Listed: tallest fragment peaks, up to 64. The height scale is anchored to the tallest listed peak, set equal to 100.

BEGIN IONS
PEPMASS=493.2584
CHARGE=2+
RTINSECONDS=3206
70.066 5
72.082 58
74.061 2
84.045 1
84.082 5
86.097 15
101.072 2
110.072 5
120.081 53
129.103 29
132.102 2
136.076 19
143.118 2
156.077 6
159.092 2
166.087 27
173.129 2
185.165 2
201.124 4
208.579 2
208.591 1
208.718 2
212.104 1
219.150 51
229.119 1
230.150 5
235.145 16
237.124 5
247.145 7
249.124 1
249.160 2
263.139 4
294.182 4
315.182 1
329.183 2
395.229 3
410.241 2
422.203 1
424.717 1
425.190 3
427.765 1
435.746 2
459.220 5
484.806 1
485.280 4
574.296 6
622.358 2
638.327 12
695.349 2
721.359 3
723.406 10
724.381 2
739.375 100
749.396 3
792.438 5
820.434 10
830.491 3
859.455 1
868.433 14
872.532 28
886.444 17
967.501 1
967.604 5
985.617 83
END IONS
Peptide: VFTSRSAAF
Match probability: 99%
Next best: none close
Matched intensity: 55%; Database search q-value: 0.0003; Species: Homo sapiens; Neutral mass: 984.502 Da
Matched peaks: 166.09 -> y1; 237.12 -> y2; 638.33 -> y6; 739.38 -> y7; 886.44 -> y8; 247.15 -> b2; 749.40 -> b7; 820.43 -> b8; 721.36 -> y7-H2O; 868.43 -> y8-H2O; 574.30 -> b5-NH3; 219.15 -> a2; 792.44 -> a8; 249.12 -> int. FT; 72.08 -> Imm-V; 74.06 -> Imm-T; 120.08 -> Imm-F

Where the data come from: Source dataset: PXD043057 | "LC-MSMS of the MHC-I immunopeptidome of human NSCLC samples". Sample species: Homo sapiens. Sample details: material: lung tumor tissue; clinical group: non-small cell lung carcinoma; extract: MHC class I immunoprecipitation (W6/32), eluted peptides. The peptides went into the measurement without being digested by a protease. Source instrument: orbitrap.